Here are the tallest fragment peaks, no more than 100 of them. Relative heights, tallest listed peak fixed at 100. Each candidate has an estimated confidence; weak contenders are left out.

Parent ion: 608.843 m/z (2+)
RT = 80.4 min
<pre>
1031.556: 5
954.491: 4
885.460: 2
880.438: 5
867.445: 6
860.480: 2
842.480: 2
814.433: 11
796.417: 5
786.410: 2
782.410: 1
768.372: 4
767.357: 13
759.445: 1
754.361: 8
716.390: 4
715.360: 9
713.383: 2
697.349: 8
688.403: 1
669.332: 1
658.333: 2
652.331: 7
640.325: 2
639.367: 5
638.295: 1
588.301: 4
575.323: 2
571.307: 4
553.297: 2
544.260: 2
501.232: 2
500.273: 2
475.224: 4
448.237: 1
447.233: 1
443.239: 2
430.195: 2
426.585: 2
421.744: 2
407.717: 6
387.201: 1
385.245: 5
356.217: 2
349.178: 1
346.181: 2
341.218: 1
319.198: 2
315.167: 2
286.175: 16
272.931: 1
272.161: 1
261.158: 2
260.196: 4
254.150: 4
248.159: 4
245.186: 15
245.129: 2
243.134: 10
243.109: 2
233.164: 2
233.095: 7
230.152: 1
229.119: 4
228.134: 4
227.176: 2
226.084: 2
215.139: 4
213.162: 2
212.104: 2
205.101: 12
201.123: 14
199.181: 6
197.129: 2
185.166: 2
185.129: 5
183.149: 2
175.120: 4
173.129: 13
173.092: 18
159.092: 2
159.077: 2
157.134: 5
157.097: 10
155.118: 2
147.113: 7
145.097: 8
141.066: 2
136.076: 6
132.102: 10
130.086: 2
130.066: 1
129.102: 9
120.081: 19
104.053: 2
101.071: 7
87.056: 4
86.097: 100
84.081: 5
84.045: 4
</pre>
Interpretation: TALVDASGVASLL, 99%
Mods: none
Chemical formula: C53H93N13O19
Monoisotopic mass: 1215.6711 Da
Matched intensity: 56%
Protein: Heat shock protein 60 (PSYICH_LOCUS5793, A0A9P0CME0)
Observed mass: 1215.671 Da
Peak annotations:
  132.102 y1
  245.186 y2
  173.092 b2
  286.175 b3
  385.245 b4
  500.273 b5
  571.307 b6
  658.333 b7
  715.360 b8
  814.433 b9
  885.460 b10
  227.176 y2-H2O
  553.297 b6-H2O
  640.325 b7-H2O
  697.349 b8-H2O
  796.417 b9-H2O
  867.445 b10-H2O
  954.491 b11-H2O
  145.097 a2
  129.102 int. GV-CO
  141.066 int. AS-H2O
  157.097 int. GV
  157.134 int. AL-CO
  159.077 int. AS
  173.129 int. SL-CO
  185.129 int. AL
  185.166 int. LV-CO
  201.123 int. SL
  213.162 int. LV
  228.134 int. GVA
  254.150 int. ASL-H2O
  272.161 int. ASL
  315.167 int. ASGV
  86.097 L/I immonium

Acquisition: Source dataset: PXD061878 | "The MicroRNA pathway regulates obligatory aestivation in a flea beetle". Source species: Psylliodes chrysocephalus. The sample: material: whole body, adult females (pool of 4). Enzymatic digestion was performed using trypsin. MS/MS on Q Exactive, fragmentation by HCD.